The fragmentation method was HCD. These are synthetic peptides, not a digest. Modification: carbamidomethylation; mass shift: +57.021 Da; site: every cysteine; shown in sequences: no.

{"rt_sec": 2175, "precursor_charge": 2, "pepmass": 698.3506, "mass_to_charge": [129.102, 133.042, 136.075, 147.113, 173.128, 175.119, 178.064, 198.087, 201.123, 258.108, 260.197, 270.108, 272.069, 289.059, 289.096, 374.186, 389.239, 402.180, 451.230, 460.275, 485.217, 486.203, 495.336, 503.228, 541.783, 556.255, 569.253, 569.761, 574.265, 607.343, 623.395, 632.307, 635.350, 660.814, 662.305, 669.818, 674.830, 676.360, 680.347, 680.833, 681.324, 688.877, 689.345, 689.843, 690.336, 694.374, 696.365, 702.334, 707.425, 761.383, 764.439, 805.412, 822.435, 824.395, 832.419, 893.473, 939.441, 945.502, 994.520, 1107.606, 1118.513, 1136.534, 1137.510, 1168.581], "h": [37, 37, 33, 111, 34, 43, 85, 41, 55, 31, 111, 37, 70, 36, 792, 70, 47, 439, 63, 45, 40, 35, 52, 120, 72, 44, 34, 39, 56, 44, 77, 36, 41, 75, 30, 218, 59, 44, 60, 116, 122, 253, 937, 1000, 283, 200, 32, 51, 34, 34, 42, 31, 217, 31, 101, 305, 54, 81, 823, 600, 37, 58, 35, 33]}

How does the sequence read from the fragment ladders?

Precursor (2+) at m/z 698.3506: neutral mass 1394.687 Da.

y ions in order from the C-terminus, measured from water plus a proton (19.018):
y1 147.113: +128.095 = K
y2 260.197: +113.084 = L/I
y3 389.239: +129.042 = E
y4 460.275: +71.036 = A
y5 607.343: +147.068 = F
y6 694.374: +87.031 = S
y7 822.435: +128.061 = Q
y8 893.473: +71.038 = A
y9 994.520: +101.047 = T
y10 1107.606: +113.086 = L/I
The last y ion falls 288.09 short of MH+, which corresponds to a gap that could be C(+57.02) + Q

b series, read from the N-terminus, starting from a proton (1.007):
b2 289.096: +288.089 = a gap that could be C(+57.02) + Q
b3 402.180: +113.084 = L/I
b4 503.228: +101.048 = T
b5 574.265: +71.037 = A

Sequence with mass gaps: [288.089 Da]LTAQSFAELK. L is written for L/I.

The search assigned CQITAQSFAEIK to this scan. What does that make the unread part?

Gap 288.089 -> C[Carbamidomethyl]Q (288.089)
The peptide's calculated mass is 1394.686 Da.

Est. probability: 99%
Fragment ions: [(129.102, "y1-H2O"), (133.042, "a1"), (147.113, "y1"), (260.197, "y2"), (272.069, "b2-NH3"), (289.096, "b2"), (374.186, "a3"), (389.239, "y3"), (402.180, "b3"), (460.275, "y4"), (485.217, "b4-H2O"), (486.203, "b4-NH3"), (503.228, "b4"), (556.255, "b5-H2O"), (574.265, "b5"), (607.343, "y5"), (676.360, "y6-H2O"), (689.345, "parent-H2O++"), (689.843, "parent-NH3++"), (694.374, "y6"), (805.412, "y7-NH3"), (822.435, "y7"), (893.473, "y8"), (994.520, "y9"), (1107.606, "y10")]